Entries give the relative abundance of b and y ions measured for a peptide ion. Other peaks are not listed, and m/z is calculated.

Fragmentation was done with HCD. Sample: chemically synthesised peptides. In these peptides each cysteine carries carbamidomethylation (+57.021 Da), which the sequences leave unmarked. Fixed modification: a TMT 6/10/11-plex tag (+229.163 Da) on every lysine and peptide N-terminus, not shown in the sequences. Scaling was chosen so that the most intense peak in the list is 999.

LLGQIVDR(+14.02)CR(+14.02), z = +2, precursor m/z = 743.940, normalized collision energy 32
189.135(639) (y1+)
343.254(529) (b1+)
349.165(220) (y2+)
456.338(290) (b2+)
513.360(100) (b3+)
516.274(50) (y8++)
519.282(909) (y3+)
569.861(70) (b8++)
572.816(50) (y9++)
641.418(200) (b4+)
649.876(210) (b9++)
754.502(200) (b5+)
853.571(120) (b6+)
968.598(999) (b7+)

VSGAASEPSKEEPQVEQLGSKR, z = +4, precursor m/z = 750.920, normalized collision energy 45
175.119(490) (y1+)
266.692(20) (y2++)
310.208(20) (y3++)
329.239(699) (b1+)
338.719(40) (y4++)
395.261(60) (y5++)
416.271(330) (b2+)
459.290(150) (y6++)
473.292(500) (b3+)
523.811(30) (y7++)
532.377(60) (y2+)
544.329(999) (b4+)
573.346(40) (y8++)
615.366(959) (b5+)
619.409(50) (y3+)
637.375(30) (y9++)
676.430(260) (y4+)
685.901(270) (y10++)
686.895(110) (b10++)
702.398(679) (b6+)
724.079(70) (y15+++)
750.423(50) (y11++)
751.417(230) (b11++)
789.514(160) (y5+)
814.944(30) (y12++)
815.938(210) (b12++)
831.441(829) (b7+)
917.573(220) (y6+)
928.494(220) (b8+)
1015.526(90) (b9+)
1042.549(30) (b16++)
1046.616(260) (y7+)
1085.615(90) (y15++)
1145.684(160) (y8+)
1273.743(70) (y9+)
1336.716(40) (y21++)
1370.795(529) (y10+)
1372.784(100) (b10+)
1499.838(100) (y11+)
1501.826(30) (b11+)
1628.880(70) (y12+)
1630.869(30) (b12+)
1855.980(30) (b14+)

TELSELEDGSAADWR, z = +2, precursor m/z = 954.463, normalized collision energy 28
175.119(90) (y1+)
331.218(60) (b1+)
361.198(999) (y2+)
460.260(160) (b2+)
476.225(20) (y3+)
573.345(100) (b3+)
660.377(70) (b4+)
762.353(310) (y7+)
789.419(160) (b5+)
877.380(50) (y8+)
902.503(90) (b6+)
1006.422(30) (y9+)
1031.546(90) (b7+)
1119.506(60) (y10+)
1146.573(230) (b8+)
1203.594(20) (b9+)
1248.549(20) (y11+)
1290.626(30) (b10+)
1335.581(70) (y12+)
1361.663(20) (b11+)
1432.700(30) (b12+)
1448.665(50) (y13+)
1547.727(250) (b13+)
1577.708(30) (y14+)
1733.807(10) (b14+)

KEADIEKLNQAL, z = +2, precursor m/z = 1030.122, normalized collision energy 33
587.428(222) (b1+)
716.471(111) (b2+)
751.463(333) (b7++)
808.005(444) (b8++)
865.027(666) (b9++)
902.535(555) (b4+)
915.582(333) (y6+)
929.056(888) (b10++)
964.575(999) (b11++)
1144.661(222) (b6+)
1157.709(333) (y8+)

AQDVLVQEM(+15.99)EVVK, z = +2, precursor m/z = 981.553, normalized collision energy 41
301.207(190) (b1+)
376.276(430) (y1+)
429.266(130) (b2+)
475.344(240) (y2+)
544.293(999) (b3+)
574.413(130) (y3+)
643.361(500) (b4+)
703.455(70) (y4+)
756.445(569) (b5+)
855.514(310) (b6+)
983.572(150) (b7+)
1112.615(90) (b8+)

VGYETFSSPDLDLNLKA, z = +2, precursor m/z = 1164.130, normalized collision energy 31
329.239(509) (b1+)
386.260(200) (b2+)
447.313(589) (y2+)
549.323(280) (b3+)
560.397(300) (y3+)
614.361(20) (y9++)
674.440(300) (y4+)
678.366(659) (b4+)
779.414(400) (b5+)
787.524(929) (y5+)
902.551(200) (y6+)
926.482(430) (b6+)
1000.015(20) (y16++)
1013.514(450) (b7+)
1015.635(599) (y7+)
1100.546(679) (b8+)
1119.607(999) (b16++)
1130.662(50) (y8+)
1227.715(789) (y9+)
1312.626(490) (b10+)
1314.747(320) (y10+)
1401.779(340) (y11+)
1425.710(80) (b11+)
1540.737(410) (b12+)
1548.847(160) (y12+)
1649.895(180) (y13+)
1653.821(60) (b13+)
1767.864(70) (b14+)
1778.937(60) (y14+)
1880.948(60) (b15+)
1942.001(10) (y15+)
1999.022(70) (y16+)

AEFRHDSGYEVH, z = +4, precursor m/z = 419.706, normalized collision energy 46
156.077(999) (y1+)
255.145(110) (y2+)
301.207(230) (b1+)
367.213(220) (b4++)
384.188(20) (y3+)
430.250(380) (b2+)
435.743(30) (b5++)
493.256(80) (b6++)
536.772(20) (b7++)
565.283(10) (b8++)
577.318(130) (b3+)
733.419(50) (b4+)

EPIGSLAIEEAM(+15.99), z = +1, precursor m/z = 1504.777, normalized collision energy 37
166.053(40) (y1+)
237.090(40) (y2+)
359.213(969) (b1+)
456.266(320) (b2+)
569.350(310) (b3+)
626.371(310) (b4+)
713.403(769) (b5+)
826.487(719) (b6+)
897.524(999) (b7+)
1010.608(310) (b8+)
1139.651(310) (b9+)
1268.694(150) (b10+)
1339.731(50) (b11+)

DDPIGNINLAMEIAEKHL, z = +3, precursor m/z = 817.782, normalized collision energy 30
269.161(500) (y2+)
313.713(111) (y3++)
345.197(166) (b1+)
378.234(56) (y4++)
413.753(222) (y5++)
460.224(888) (b2+)
470.295(222) (y6++)
557.277(111) (b3+)
600.336(222) (y8++)
626.419(333) (y3+)
635.855(166) (y9++)
670.361(666) (b4+)
727.382(278) (b5+)
749.418(111) (y11++)
755.461(444) (y4+)
826.498(833) (y5+)
841.425(999) (b6+)
891.493(56) (y14++)
939.582(444) (y6+)
954.509(333) (b7+)
996.561(278) (y16++)
1092.093(389) (b16++)
1181.636(222) (b9+)
1199.666(444) (y8+)
1252.673(222) (b10+)
1270.703(333) (y9+)
1512.757(111) (b12+)

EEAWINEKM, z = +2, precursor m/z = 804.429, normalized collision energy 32
359.213(440) (b1+)
488.255(719) (b2+)
507.316(549) (y2+)
559.292(839) (b3+)
636.359(300) (y3+)
729.903(999) (b8++)
745.372(989) (b4+)
750.402(839) (y4+)
858.456(729) (b5+)
863.486(699) (y5+)
972.499(290) (b6+)
1049.565(589) (y6+)
1101.541(440) (b7+)
1120.602(500) (y7+)
1249.645(470) (y8+)